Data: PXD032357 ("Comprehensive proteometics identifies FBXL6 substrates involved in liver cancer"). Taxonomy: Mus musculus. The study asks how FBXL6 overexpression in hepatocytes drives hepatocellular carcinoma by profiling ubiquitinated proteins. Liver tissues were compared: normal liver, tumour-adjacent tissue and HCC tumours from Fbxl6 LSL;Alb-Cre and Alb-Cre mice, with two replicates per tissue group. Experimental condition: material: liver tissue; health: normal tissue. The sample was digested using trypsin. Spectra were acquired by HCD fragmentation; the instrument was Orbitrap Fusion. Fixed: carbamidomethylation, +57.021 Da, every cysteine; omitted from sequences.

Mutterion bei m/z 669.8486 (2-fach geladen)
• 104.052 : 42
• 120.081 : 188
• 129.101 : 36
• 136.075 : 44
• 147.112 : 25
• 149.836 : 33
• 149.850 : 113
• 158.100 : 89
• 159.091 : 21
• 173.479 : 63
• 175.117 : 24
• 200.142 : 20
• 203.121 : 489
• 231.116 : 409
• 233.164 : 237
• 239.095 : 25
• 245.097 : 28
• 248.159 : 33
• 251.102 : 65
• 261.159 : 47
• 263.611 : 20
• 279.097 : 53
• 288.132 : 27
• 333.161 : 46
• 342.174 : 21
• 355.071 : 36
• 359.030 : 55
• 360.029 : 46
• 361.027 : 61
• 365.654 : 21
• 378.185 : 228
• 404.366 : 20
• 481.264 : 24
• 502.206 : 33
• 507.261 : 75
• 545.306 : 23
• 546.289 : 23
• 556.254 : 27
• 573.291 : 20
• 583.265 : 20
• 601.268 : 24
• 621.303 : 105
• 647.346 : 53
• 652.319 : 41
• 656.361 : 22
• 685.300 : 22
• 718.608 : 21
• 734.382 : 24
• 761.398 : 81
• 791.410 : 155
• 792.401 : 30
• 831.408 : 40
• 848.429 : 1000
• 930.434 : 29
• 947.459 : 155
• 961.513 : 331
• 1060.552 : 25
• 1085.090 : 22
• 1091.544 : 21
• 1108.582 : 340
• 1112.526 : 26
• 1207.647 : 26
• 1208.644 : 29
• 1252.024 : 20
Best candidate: MVFIGGINCVTK
Est. probability: 0.99
Elemental formula: C59H99N15O16S2 | Cleavages seen: 10 of 11 | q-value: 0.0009 | Residues whose order the peaks leave open: C9-V10
Ion assignments: 104.052 [Imm-M] | 120.081 [Imm-F] | 129.101 [y1-H2O] | 147.112 [y1] | 203.121 [a2] | 231.116 [b2] | 233.164 [internal FI-CO] | 248.159 [y2] | 261.159 [internal FI] | 378.185 [b3] | 481.264 [y9^2+] | 507.261 [y4] | 546.289 [y10-NH3^2+] | 621.303 [y5] | 734.382 [y6] | 791.410 [y7] | 831.408 [y8-NH3] | 848.429 [y8] | 961.513 [y9] | 1091.544 [b10] | 1108.582 [y10] | 1207.647 [y11] | 1208.644 [y11 isotope]